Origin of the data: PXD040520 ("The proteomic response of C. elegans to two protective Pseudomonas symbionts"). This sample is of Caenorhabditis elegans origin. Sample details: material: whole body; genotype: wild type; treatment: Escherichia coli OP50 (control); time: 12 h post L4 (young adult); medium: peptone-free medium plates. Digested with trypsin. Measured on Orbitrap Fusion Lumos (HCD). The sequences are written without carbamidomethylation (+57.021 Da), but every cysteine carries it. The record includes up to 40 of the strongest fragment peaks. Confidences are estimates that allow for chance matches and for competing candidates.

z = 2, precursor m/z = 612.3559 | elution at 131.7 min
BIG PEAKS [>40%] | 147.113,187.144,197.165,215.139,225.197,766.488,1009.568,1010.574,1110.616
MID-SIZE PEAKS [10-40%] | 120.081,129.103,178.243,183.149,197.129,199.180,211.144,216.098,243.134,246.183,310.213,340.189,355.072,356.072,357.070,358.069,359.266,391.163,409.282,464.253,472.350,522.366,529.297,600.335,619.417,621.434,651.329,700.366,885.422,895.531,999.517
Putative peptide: ITNEFFLLVK (almost certain)
Modified residues: none | Precursor mass error: +0.9 ppm | Intensity explained: 59% | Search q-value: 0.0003 | Source protein: Cysteine--tRNA ligase, cytoplasmic (cars-1, O76618) | Organism: Caenorhabditis elegans | Precursor neutral mass: 1222.697 Da | Order taken from the database: none
Fragment annotation: imm F 120.08 | y1-H2O 129.10 | y1 147.11 | a2 187.14 | b2-H2O 197.13 | b2 215.14 | int. TN 216.10 | y2 246.18 | y5++ 310.21 | y3 359.27 | int. NEF 391.16 | y4 472.35 | y5 619.42 | y6 766.49 | y7 895.53 | y8 1009.57 | y8 iso1 1010.57 | y9 1110.62